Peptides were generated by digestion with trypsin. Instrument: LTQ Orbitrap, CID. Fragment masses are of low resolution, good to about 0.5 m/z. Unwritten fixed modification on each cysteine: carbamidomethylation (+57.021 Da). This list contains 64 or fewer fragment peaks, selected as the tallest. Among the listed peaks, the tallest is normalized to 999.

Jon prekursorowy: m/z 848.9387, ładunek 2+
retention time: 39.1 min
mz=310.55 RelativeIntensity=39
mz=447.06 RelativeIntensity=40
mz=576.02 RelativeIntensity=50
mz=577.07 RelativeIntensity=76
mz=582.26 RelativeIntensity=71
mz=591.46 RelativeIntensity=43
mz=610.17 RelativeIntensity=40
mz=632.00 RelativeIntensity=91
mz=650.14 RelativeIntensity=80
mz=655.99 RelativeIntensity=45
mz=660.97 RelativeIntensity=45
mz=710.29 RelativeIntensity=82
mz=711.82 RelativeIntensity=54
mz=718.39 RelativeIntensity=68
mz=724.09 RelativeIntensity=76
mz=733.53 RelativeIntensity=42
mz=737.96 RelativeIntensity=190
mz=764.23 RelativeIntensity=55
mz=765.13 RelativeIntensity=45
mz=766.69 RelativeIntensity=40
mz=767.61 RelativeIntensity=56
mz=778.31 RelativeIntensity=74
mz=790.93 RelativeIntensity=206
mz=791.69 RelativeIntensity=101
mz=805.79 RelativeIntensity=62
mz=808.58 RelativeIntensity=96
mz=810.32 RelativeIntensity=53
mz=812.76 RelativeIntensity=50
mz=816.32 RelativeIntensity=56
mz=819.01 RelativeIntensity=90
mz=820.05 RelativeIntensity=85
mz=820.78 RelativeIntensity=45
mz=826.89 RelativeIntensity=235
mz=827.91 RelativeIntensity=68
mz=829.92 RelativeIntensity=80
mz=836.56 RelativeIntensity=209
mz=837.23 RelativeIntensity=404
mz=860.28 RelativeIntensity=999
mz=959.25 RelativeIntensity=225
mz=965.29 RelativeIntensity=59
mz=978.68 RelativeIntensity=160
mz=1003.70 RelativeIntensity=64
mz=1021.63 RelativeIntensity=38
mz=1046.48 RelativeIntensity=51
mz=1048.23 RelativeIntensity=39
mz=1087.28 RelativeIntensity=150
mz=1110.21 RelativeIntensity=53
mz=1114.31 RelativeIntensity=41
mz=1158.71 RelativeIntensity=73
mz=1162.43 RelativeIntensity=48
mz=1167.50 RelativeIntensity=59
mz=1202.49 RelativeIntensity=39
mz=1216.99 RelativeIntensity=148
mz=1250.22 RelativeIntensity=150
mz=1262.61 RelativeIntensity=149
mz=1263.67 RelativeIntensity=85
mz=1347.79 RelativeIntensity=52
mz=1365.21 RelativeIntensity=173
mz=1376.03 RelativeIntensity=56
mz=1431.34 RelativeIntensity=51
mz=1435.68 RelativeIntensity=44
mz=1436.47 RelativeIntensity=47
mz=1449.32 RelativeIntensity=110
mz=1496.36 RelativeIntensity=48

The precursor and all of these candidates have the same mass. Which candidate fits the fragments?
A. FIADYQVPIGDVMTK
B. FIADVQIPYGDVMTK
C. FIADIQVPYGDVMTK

Choice A (FIADYQVPIGDVMTK).

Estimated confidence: 99%
Peak assignments: 860.28 -> y8, 837.23 -> b7, 959.25 -> y9, 737.96 -> b6, 1365.21 -> y12, 1087.28 -> y10, 1250.22 -> y11, 1449.32 -> b13, 632.00 -> y6-H2O, 819.01 -> b7-H2O, 650.14 -> y6, 1431.34 -> b13-H2O, 576.02 -> y5-NH3, 1436.47 -> y13, 610.17 -> b5, 447.06 -> b4